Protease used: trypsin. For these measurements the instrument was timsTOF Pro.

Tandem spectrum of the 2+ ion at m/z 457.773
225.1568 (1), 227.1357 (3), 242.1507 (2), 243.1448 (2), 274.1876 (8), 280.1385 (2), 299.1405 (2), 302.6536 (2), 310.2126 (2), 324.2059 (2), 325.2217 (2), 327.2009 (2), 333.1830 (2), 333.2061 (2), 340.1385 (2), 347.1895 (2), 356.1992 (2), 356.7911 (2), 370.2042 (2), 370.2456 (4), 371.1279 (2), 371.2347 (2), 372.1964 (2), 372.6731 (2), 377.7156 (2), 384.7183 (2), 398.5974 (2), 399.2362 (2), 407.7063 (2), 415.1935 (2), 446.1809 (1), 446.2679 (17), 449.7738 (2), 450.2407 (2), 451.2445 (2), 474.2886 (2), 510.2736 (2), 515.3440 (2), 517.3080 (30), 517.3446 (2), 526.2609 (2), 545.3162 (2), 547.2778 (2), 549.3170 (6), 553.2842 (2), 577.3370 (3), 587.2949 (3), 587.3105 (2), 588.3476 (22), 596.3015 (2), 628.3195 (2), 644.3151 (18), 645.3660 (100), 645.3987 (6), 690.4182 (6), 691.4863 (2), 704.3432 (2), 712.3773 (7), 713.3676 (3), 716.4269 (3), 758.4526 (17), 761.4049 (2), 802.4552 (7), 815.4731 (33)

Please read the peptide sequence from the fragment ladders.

The precursor appears at m/z 457.773 with charge 2+; its neutral mass is 913.531 Da.

y series, C-terminal residue first, counted from water plus a proton (19.018):
y ion 333.1830: +314.1652 = possibly K + W
y ion 446.2679: +113.0849 = L/I
y ion 517.3080: +71.0401 = A
y ion 588.3476: +71.0396 = A
y ion 645.3660: +57.0184 = G
y ion 758.4526: +113.0866 = L/I
y ion 815.4731: +57.0205 = G
End of the y ladder to MH+: 99.07 = V

These steps get as far as VGLGAAL[314.1652 Da], leaving the gaps open. Mass does not tell L from I, so L stands for either.

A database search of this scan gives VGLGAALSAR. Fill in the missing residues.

- SAR: calculated 314.170, observed 314.1652
Whole peptide: calculated 913.535 Da, measured 913.531.

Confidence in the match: 0.99
Annotated peaks:
- int. LGA, 242.1507
- b4, 327.2009
- y3, 333.1830
- y9-H2O^2, 399.2362
- y4, 446.2679
- y5, 517.3080
- y6, 588.3476
- y7, 645.3660
- y8, 758.4526
- y9, 815.4731